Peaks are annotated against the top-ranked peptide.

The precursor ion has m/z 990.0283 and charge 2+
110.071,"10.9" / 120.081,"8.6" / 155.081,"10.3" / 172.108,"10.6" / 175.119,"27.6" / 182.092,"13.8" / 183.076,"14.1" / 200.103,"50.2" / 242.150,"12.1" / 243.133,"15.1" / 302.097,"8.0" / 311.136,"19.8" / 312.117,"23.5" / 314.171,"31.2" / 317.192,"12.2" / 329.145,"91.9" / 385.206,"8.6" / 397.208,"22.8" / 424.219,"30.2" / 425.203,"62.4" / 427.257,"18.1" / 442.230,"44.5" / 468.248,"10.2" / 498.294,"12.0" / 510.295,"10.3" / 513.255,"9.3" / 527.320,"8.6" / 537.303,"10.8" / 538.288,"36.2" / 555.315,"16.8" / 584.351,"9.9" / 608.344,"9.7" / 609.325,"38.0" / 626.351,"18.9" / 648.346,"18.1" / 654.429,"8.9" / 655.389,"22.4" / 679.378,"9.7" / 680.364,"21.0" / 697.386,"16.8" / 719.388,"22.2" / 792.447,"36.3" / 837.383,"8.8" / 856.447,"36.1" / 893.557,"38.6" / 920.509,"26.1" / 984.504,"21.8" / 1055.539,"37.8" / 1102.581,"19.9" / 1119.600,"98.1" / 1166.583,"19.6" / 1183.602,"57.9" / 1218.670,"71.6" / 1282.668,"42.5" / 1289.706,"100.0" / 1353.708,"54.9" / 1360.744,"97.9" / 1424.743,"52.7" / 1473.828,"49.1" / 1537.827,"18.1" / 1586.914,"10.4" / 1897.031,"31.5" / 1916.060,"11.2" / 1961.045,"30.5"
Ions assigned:
1289.71 → y13-CH4SO
1119.60 → y11-CH4SO
1360.74 → y14-CH4SO
329.15 → b3
1218.67 → y12-CH4SO
425.20 → b4-NH3
1183.60 → y11
1353.71 → y13
1424.74 → y14
200.10 → b2
1473.83 → y15-CH4SO
442.23 → b4
1282.67 → y12
609.33 → b6-NH3
1055.54 → y10
792.45 → y8-CH4SO
538.29 → b5-NH3
856.45 → y8
314.17 → internal AEL
424.22 → b4-H2O
175.12 → y1
920.51 → y9-CH4SO
312.12 → b3-NH3
655.39 → y7-CH4SO
719.39 → y7
984.50 → y9
680.36 → b7-NH3
311.14 → b3-H2O
1166.58 → y11-NH3
626.35 → b6
427.26 → internal AELL
1537.83 → y15
648.35 → y6
697.39 → b7
555.32 → b5
243.13 → internal EL
183.08 → b2-NH3
182.09 → b2-H2O
317.19 → y3
242.15 → internal AAV
110.07 → imm. H
537.30 → b5-H2O
172.11 → a2
1586.91 → y16-CH4SO
584.35 → y6-CH4SO
608.34 → b6-H2O
679.38 → b7-H2O
527.32 → a5
Rank 1: QAELLAAVQAQHAALM(+15.99)AAR, firm, 99%
Modified residues: oxidation on M16 | Elemental formula: C84H143N27O26S | Monoisotopic mass: 1978.0418 Da | Explained intensity: 86% | Cleavages seen: 14 of 18 | Order not fixed by the main ion series: Q1-A2, A14-M16

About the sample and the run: The study's record names Spodoptera frugiperda and Trichoplusia ni. Sample details: strain: Sf21; material: cells; extract: tryptic peptides, high pH reversed-phase prefractionated; method: MaxQuant Andromeda peak list, HCD FTMS. Digestion was done with trypsin. These are deconvoluted peaks, so an ion of higher charge, the precursor included, can appear at its 1+ m/z.